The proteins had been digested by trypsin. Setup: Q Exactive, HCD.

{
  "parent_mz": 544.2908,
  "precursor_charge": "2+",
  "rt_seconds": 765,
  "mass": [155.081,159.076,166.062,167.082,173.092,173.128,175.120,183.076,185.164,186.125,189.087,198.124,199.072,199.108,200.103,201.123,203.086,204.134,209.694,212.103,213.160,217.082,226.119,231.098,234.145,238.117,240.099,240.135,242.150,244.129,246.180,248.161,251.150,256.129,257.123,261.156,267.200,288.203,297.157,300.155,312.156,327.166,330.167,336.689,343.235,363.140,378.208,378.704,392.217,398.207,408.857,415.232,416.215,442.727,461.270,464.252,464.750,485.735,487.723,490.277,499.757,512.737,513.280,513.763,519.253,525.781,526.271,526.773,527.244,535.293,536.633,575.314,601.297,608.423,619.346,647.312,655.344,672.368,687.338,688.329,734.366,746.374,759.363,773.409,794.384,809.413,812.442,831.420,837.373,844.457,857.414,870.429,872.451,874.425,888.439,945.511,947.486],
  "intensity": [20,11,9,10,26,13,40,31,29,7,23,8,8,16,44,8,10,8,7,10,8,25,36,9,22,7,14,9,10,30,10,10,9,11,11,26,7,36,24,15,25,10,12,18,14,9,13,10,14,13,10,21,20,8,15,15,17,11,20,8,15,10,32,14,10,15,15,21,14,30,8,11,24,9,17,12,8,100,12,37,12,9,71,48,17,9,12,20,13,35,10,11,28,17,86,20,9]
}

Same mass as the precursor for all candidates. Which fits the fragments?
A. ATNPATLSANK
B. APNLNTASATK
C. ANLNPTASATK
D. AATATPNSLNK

Option D, AATATPNSLNK. Matching b and y ions: 2 for A, 1 for B, 1 for C and 10 for D.

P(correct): 99%
Fragment assignments: 226.12 (b3-18), 244.13 (b3), 261.16 (y2), 297.16 (b4-18), 336.69 (y6(2+)), 378.21 (y7-18(2+)), 378.70 (y7-17(2+)), 398.21 (b5-18), 416.22 (b5), 461.27 (y4), 464.25 (y9-18(2+)), 464.75 (y9-18(2+) 13C), 535.29 (precursor-18(2+)), 575.31 (y5), 655.34 (y6-17), 672.37 (y6), 773.41 (y7), 809.41 (b9-18), 844.46 (y8), 945.51 (y9)